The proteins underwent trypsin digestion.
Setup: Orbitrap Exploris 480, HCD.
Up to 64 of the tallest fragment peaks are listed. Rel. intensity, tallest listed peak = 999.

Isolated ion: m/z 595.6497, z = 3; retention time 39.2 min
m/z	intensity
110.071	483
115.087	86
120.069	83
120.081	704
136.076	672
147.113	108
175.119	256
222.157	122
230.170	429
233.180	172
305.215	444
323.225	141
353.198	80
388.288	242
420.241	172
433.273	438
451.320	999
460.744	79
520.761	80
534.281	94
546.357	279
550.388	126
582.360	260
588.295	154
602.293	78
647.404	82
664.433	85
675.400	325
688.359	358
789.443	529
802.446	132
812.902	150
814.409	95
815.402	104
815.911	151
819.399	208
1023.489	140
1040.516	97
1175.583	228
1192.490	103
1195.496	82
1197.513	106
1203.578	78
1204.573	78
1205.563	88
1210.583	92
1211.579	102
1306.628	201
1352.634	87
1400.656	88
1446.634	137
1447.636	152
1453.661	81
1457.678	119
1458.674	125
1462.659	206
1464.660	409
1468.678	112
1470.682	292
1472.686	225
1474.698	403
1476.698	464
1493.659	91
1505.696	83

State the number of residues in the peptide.
Residue count: 9.

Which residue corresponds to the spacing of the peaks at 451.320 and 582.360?
The spacing of 131.040 matches methionine (M), whose residue mass is 131.040.

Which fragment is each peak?
451.320 [y(1) +K(tmtpro)]; 582.360 [y(2) +M]; 802.446 [y(4) +GY]; 420.241 [b(1) +(tmtpro)-D]; 353.198 [b(3)²⁺ +RE]; 1040.516 [b(6) +MFG]; 520.761 [b(6)²⁺]; 1203.578 [b(7) +Y]; 602.293 [b(7)²⁺]; 688.359 [b(3)-NH3]; 819.399 [b(4)-NH3]; 1023.489 [b(6)-NH3]; 1175.583 [a(7)]; 120.081 [Imm-F]; 136.076 [Imm-Y]; 305.215 [cleaved tag]; 1204.573 [b(7)+i]

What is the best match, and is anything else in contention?
(tmtpro)-DREMFGYMK(tmtpro) (almost certain)

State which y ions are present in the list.
y1, y2 and y4.

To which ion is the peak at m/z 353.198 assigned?
Peak at m/z 353.198, assigned b(3)²⁺: the first 3 residues (DRE), charge 2+.

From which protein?
NADH dehydrogenase [ubiquinone] 1 subunit C2 (NDUFC2, O95298), residues 86 to 94; it is shared, with other genes numbering 1.